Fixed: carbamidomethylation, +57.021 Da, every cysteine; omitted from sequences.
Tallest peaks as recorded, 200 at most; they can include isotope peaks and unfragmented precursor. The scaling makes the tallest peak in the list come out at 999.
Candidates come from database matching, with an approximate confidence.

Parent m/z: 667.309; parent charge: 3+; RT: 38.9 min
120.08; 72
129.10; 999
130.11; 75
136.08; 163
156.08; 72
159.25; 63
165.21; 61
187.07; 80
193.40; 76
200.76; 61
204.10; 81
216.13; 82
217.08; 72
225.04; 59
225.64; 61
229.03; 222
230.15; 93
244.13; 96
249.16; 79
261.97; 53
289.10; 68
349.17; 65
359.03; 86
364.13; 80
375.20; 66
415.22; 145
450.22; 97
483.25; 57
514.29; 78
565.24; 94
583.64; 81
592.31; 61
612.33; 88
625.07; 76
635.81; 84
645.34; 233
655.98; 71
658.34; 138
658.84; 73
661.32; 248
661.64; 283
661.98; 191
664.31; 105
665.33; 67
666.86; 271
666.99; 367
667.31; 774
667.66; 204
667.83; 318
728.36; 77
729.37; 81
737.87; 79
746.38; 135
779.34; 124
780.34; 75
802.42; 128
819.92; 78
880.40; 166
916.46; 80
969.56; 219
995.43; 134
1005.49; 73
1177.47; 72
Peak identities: 244.13 = y2-H2O, 349.17 = y3, 415.22 = b8-H2O++, 450.22 = y4, 514.29 = b5, 565.24 = y5, 645.34 = b6, 661.64 = p-NH3+++, 661.98 = p-NH3+++ 13C, 664.31 = y6, 728.36 = b7-H2O, 729.37 = b7-NH3, 746.38 = b7, 779.34 = y7, 780.34 = y7 13C, 880.40 = y8, 916.46 = b9-H2O, 995.43 = y9, 1005.49 = b10
Match: KGLSQMTTSADTDVDTSKD - firm
Mods: none
Elemental formula: C79H134N22O36S
Calculated mass: 1998.9052 Da
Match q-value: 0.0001
Protein: Beta-adducin (ADD2, P35612)
Residues: 664-682
Protein's organism: Homo sapiens
Observed mass: 1998.905 Da
Order taken from the database: K1-Q5, T8-A10, S17-D19

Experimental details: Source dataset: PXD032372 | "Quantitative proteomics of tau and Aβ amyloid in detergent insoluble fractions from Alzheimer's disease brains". Species sampled: Homo sapiens. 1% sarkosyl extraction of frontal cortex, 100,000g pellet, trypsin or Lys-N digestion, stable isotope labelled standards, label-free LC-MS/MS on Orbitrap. Sample details: material: frontal cortex; clinical group: Alzheimer's disease. The protein sample was treated with Lys-N for digestion. Note that the data were acquired on Orbitrap Eclipse with HCD fragmentation.